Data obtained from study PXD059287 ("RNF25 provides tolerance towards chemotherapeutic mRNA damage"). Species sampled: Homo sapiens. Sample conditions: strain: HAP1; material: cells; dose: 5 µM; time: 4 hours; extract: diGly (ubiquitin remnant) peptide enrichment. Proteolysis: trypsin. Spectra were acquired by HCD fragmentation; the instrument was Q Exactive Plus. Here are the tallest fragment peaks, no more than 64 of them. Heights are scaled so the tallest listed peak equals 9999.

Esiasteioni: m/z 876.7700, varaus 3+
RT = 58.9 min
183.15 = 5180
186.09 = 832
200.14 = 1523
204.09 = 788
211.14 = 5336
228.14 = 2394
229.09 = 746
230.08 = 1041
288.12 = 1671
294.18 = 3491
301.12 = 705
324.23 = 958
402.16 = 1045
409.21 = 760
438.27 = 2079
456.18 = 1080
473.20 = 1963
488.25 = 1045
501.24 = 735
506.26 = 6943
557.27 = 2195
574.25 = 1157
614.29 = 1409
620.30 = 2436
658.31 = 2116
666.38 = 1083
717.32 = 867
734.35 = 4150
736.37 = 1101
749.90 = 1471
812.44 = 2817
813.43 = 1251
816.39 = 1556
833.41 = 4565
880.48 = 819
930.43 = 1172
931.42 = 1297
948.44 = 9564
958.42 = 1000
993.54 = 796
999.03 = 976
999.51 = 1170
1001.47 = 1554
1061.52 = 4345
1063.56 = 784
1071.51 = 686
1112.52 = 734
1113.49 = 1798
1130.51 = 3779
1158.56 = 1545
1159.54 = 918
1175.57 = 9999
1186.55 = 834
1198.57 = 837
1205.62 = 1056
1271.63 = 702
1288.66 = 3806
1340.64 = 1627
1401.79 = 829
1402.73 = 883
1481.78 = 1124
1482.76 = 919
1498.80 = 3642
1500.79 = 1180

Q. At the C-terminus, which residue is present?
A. K (lysine).

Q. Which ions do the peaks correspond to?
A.
y2 +FK: 294.18
y3 +D: 409.21
y4 +P: 506.26
y5 +N: 620.30
y6 +N: 734.35
y7 +V: 833.41
y8 +D: 948.44
y9 +L: 1061.52
y10 +N: 1175.57
y11 +I: 1288.66
y13 +PL: 1498.80
y13++: 749.90
b3 +TAD: 288.12
b4 +N: 402.16
b5 +A: 473.20
b6 +T: 574.25
b7 +K(gg): 816.39
b8 +N: 930.43
b9 +A: 1001.47
b9++: 501.24
b10 +E: 1130.51
b11++ +P: 614.29
b12 +L: 1340.64
y4-H2O: 488.25
y6-NH3: 717.32
y8-NH3: 931.42
y10-NH3: 1158.56
y11-NH3: 1271.63
y13-NH3: 1481.78
b5-NH3: 456.18
b10-H2O: 1112.52
b10-NH3: 1113.49
b21-NH3++: 1159.54
PL-CO internal: 183.15
NA internal: 186.09
IN-CO internal: 200.14
PL internal: 211.14
IN internal: 228.14
NN internal: 229.09
DN internal: 230.08
ADN internal: 301.12
PLI internal: 324.23
PLIN internal: 438.27
K(gg)NAE internal: 557.27

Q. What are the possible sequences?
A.
  TADNATK(gg)NAEPLINLDVNNPDFK (almost certain)

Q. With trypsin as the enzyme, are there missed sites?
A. None present.

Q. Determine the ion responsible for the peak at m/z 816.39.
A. m/z 816.39, ion b7, the first 7 residues (TADNATK), charge 1+.

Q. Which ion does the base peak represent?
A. m/z 1175.57 is due to y10, that is, the last 10 residues (NLDVNNPDFK), charge 1+.

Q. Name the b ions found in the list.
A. b3, b4, b5, b6, b7, b8, b9, b10, b11 and b12.